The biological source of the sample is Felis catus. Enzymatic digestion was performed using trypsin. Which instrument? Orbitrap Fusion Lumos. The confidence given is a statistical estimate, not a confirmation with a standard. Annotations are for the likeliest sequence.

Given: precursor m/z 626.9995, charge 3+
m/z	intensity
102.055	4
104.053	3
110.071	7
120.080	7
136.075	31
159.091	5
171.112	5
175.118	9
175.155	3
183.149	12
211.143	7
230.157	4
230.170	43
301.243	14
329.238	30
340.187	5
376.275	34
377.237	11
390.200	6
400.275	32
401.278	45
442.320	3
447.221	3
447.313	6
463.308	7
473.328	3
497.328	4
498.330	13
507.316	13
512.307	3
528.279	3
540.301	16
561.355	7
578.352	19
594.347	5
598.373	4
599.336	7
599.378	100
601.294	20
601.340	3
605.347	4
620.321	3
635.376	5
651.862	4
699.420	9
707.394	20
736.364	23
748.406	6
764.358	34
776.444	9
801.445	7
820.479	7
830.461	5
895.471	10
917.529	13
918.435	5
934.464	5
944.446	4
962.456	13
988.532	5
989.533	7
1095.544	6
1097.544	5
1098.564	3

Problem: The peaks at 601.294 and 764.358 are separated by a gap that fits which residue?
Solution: Gap 163.064: tyrosine (Y), residue mass 163.063.

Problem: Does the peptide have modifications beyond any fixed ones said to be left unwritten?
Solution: Yes; a TMT 6/10/11-plex tag on the N-terminus, carbamidomethylation on C1 and a TMT 6/10/11-plex tag on K13.

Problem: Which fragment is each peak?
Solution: 376.275 y1 | 507.316 y2 | 578.352 y3 | 707.394 y4 | 820.479 y5 | 917.529 y6 | 390.200 b1 | 447.221 b2 | 601.294 b4 | 764.358 b5 | 962.456 b7 | 944.446 b7-18 | 736.364 a5 | 934.464 a7 | 340.187 int. PLE | 102.055 imm. E | 104.053 imm. M | 136.075 imm. Y | 230.170 intact tag

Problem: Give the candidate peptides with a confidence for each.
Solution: (+229.16)-C(+57.02)GPGYPTPLEAMK(+229.16)
How sure: 99%

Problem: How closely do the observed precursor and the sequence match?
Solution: The theoretical value, m/z 627.0001, yields a relative error of -1.0 ppm.

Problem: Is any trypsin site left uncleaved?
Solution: Zero missed sites.

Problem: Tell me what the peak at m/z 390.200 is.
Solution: It is b1 at m/z 390.200: the first residue (C), charge 1+.